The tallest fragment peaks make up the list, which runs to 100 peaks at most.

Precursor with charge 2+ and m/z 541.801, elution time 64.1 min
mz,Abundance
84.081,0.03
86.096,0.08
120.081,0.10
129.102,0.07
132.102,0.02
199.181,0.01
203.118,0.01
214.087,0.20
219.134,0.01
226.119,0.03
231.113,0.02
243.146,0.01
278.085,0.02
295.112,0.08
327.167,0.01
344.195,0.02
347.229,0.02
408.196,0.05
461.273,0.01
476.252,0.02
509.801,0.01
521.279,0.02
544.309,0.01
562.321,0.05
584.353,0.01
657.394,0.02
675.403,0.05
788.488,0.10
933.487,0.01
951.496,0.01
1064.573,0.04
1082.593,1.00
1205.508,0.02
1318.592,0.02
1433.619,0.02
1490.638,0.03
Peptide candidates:
1. FM[+15.9949]LITNKSL [99%]
Mods: oxidation on M2
Chemical formula: C49H83N11O14S
Calculated mass: 1081.5842 Da
Intensity explained: 78%
Bonds covered: 7 of 8
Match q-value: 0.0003
Species: Homo sapiens
Order not shown by the fragments: F1-M2
Peaks accounted for:
1082.593	precursor
120.081	immonium F
788.488	y7
86.096	immonium L/I
295.112	b2
562.321	y5
408.196	b3
675.403	y6
84.081	immonium K-NH3
344.195	b3-CH4SO
476.252	b8(2+)
132.102	y1
347.229	y3
231.113	b2-CH4SO
657.394	y6-H2O
521.279	b4
933.487	b8-H2O
219.134	y2
509.801	precursor-CH4SO(2+)
951.496	b8
544.309	y5-H2O
461.273	y4

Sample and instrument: Derived from Homo sapiens. Sample details: run type: fraction series; strain: SK-N-MC expressing HLA-A*02:01; material: cells; health: Ewing sarcoma; treatment: untreated; extract: HLA class I peptides (bb7.2 immunoprecipitation); fraction: 6. Enzyme: none (no digestion step). Spectra were acquired on Orbitrap Fusion.